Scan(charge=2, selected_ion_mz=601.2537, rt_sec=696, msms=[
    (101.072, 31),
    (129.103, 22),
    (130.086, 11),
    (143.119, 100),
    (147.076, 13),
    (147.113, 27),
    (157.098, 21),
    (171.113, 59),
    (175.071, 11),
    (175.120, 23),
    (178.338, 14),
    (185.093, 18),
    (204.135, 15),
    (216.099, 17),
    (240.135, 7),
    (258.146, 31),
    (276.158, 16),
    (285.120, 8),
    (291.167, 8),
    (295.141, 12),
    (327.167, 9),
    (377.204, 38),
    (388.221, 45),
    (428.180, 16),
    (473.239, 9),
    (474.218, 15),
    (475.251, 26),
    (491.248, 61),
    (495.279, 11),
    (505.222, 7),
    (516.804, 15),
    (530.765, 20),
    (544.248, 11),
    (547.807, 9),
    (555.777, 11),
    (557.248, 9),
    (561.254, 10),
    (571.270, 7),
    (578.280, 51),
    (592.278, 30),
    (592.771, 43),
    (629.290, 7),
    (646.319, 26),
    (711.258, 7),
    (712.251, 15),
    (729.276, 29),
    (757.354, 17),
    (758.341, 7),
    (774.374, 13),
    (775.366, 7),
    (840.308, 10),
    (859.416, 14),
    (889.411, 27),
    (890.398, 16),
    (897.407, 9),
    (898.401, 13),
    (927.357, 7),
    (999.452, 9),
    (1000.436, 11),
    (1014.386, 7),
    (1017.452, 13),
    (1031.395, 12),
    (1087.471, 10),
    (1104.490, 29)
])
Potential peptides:
#1 GLSSQC[+47.9847]SNTEK	probable, 90%
Mods: trioxidation on C6 | Elemental formula: C44H76N14O23S | Mass error: +0.0 ppm | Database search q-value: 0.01 | Source protein: Semenogelin-2 (SEMG2, Q02383) | Position in protein: 154-164 | Neutral mass: 1200.493 Da | Order not shown by the fragments: G1-L2, S4-Q5
Peak identities:
101.072  immonium Q
129.103  y1-H2O
130.086  y1-NH3
143.119  a2
147.076  internal SS-CO
147.113  y1
171.113  b2
175.071  internal SS
216.099  internal SQ
240.135  b3-H2O
258.146  b3
276.158  y2
327.167  b4-H2O
377.204  y3
473.239  b5
474.218  y4-NH3
491.248  y4
561.254  y5-NH3
578.280  y5
711.258  b7
712.251  y6-NH3
729.276  y6
840.308  y7-NH3
1031.395  y9

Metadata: organism=Homo sapiens. Conditions of this sample: material: sperm; extract: acid-extracted protamines, gel bands of protamine 1 and 2. Proteolytic enzyme: trypsin. Instrument | Orbitrap Fusion Lumos.